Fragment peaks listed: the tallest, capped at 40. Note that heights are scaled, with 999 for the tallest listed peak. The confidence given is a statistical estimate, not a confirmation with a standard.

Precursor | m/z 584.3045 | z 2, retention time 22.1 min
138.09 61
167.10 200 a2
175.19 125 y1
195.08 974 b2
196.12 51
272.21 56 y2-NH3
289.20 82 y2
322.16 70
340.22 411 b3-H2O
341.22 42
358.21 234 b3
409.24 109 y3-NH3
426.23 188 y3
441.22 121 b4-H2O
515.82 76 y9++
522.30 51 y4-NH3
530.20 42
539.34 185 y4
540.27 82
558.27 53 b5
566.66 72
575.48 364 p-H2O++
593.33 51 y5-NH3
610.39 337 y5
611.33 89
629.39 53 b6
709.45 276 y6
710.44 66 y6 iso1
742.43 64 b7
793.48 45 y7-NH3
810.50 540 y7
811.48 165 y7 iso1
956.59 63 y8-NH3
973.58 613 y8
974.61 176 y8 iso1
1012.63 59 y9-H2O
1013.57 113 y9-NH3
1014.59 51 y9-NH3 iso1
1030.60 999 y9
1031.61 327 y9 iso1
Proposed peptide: HGYTVALHNR (confident)
Elemental formula: C51H78N18O14 | Calculated monoisotopic mass: 1166.5945 Da | Error: -0.0 ppm | Explained intensity: 93% | Backbone bonds with an ion: 9 of 9 | Protein: 6-phosphogluconate dehydrogenase, decarboxylating (gnd, A0QYE7) | Location: 35-44 | Protein's organism: Mycolicibacterium smegmatis | Order not shown by the fragments: none

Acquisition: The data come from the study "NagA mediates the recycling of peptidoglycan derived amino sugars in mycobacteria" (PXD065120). Sample organism: Mycolicibacterium smegmatis. Experimental condition: material: whole cells; medium: Middlebrook 7H9; time: mid-exponential phase (OD600 0.8); genotype: wild type. Proteins were subjected to digestion with trypsin. Analysis was carried out on Orbitrap Fusion. Fragment tolerance: 0.5 m/z.